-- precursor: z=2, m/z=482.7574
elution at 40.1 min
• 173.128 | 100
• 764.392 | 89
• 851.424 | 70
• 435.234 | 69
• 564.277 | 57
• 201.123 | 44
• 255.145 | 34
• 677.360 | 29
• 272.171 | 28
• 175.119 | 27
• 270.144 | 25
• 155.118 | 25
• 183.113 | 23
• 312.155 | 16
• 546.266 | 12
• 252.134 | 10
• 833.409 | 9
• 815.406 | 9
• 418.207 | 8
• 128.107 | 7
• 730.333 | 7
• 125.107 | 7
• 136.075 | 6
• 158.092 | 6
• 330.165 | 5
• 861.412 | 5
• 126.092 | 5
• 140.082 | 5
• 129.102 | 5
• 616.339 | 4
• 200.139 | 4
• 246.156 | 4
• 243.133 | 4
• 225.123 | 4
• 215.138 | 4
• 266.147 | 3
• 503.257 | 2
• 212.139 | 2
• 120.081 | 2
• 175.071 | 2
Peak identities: imm. Y (136.075) | y(1)-NH3+ (158.092) | a(2)+ (173.128) | int SS (175.071) | y(1)+ (175.119) | b(2)-H2O+ (183.113) | b(2)+ (201.123) | int LE-CO (215.138) | int LE-H2O (225.123) | int LE (243.133) | y(2)-NH3+ (255.145) | b(3)-H2O+ (270.144) | y(2)+ (272.171) | int SLE-H2O (312.155) | int SLE (330.165) | y(3)-NH3+ (418.207) | y(3)+ (435.234) | y(4)-H2O+ (546.266) | y(4)+ (564.277) | y(5)+ (677.360) | y(6)+ (764.392) | y(7)-H2O+ (833.409) | y(7)+ (851.424)
Peptide: ISSLEYPR
Estimated probability: 99%
Mods: none
Monoisotopic mass: 963.5025 Da
Matched intensity: 86%
Protein: Complement C1r subcomponent (C1R, P00736)
Taxon: Homo sapiens
Precursor neutral mass: 963.500 Da

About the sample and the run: Biological source: Homo sapiens. The technique used to fragment the peptides was HCD.